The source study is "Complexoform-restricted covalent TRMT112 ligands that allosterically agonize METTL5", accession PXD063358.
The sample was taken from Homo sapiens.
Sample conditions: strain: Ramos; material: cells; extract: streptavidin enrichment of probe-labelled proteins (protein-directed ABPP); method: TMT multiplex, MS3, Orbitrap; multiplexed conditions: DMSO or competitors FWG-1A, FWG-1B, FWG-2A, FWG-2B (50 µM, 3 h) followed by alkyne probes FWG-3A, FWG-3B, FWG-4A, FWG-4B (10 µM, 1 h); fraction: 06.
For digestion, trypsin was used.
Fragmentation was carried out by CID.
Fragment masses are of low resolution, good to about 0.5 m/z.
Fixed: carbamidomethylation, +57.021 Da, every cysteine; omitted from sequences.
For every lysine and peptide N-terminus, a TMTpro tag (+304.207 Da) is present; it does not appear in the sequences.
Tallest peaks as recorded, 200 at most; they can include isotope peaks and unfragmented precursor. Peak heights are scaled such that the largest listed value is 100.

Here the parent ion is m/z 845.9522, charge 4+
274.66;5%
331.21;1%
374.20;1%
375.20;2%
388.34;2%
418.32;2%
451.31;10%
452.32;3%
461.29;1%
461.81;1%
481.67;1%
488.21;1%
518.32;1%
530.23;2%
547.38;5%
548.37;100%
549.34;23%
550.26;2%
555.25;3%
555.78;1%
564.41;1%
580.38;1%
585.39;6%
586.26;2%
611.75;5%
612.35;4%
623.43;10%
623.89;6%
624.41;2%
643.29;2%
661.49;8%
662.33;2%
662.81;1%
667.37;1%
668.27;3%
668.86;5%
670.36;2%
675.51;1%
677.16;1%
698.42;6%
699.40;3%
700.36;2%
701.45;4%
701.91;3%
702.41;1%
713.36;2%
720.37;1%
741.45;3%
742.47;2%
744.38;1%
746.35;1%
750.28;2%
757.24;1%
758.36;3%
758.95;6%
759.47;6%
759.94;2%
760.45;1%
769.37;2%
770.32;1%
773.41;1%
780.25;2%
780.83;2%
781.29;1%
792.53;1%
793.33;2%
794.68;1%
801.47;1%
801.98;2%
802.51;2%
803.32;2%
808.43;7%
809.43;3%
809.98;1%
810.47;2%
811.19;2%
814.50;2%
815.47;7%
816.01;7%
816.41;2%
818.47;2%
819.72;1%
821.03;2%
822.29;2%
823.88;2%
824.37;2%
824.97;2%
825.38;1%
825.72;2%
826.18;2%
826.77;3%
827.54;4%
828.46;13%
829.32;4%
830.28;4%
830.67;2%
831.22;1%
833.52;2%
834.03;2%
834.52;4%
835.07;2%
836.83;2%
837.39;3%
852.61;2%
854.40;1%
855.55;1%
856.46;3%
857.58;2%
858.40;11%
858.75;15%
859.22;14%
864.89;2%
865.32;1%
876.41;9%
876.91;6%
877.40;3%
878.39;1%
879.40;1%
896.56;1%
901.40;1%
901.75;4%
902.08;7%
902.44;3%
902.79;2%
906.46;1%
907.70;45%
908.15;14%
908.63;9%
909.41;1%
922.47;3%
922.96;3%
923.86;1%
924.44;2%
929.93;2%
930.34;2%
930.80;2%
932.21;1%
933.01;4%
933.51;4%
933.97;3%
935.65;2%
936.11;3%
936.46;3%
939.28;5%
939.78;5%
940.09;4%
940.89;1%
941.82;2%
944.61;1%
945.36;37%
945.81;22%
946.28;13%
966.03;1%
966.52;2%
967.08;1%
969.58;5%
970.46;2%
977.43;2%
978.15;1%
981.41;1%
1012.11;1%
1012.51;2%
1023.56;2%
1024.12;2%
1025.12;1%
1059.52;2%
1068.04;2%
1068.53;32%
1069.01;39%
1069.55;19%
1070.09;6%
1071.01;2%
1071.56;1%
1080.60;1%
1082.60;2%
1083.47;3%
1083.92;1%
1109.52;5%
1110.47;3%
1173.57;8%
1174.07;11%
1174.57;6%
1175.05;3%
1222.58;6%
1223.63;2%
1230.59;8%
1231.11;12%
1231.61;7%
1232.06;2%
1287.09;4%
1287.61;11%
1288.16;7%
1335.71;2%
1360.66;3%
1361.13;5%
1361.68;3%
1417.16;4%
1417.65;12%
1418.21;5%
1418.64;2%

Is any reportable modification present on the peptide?
Reportable modification: yes; oxidation on M21.

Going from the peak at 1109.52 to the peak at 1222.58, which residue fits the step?
Measured gap 113.06 versus residue mass 113.08: a match to leucine or isoleucine (L/I).

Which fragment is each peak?
y2	548.37
b16(2+)	1069.01
y2 13C	549.34
b19(2+)	1231.11
b22(2+)	1417.65
b18(2+)	1174.07
b20(2+)	1287.61
y1	451.31
y8(2+)	623.43
b13(2+)	876.41
y3	661.49
y4	808.43
b8	1222.58
b7	1109.52
b7 13C	1110.47
y4 13C	809.43
y1 13C	452.32
b8 13C	1223.63
y3 13C	662.33

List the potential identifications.
ICEDSAEILDSDVLDRPLNIM(ox)IPK - high

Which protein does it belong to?
Transportin-1 (TNPO1, Q92973), residues 163 to 186.

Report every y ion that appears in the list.
y1, y2, y3, y4 and y8.